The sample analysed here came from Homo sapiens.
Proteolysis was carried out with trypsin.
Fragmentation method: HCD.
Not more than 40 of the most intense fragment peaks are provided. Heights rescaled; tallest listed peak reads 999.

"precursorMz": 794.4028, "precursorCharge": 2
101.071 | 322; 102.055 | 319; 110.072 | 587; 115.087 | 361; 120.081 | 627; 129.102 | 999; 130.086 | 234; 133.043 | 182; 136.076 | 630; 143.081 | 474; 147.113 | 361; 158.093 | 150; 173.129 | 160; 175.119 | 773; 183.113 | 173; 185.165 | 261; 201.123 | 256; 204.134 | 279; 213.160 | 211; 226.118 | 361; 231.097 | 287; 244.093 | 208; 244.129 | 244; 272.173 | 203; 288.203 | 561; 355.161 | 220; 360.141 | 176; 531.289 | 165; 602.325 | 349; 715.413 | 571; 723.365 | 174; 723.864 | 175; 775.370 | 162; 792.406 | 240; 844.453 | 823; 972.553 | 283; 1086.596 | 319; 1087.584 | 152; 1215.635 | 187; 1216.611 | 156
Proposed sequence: [Carbamyl]-VTEENKELANELR
Reliability: very strong
Modifications: carbamylation on the N-terminus; Formula: C65H110N20O26; Mass error: +0.7 ppm; Explained intensity: 54%; From protein: Thrombospondin-1 (THBS1, P07996); Position in protein: 301-313; Measured neutral mass: 1586.791 Da; Residues whose order the peaks leave open: N10-E11
Identified fragments: 102.06 immonium E, 115.09 a1, 143.08 b1, 158.09 y1-NH3, 175.12 y1, 226.12 b2-H2O, 231.10 internal TE, 244.09 internal EN, 244.13 b2, 288.20 y2, 355.16 b3-H2O, 360.14 internal TEE, 531.29 y4, 602.33 y5, 715.41 y6, 723.37 y12++, 723.86 y12++ isotope, 844.45 y7, 972.55 y8, 1086.60 y9, 1215.64 y10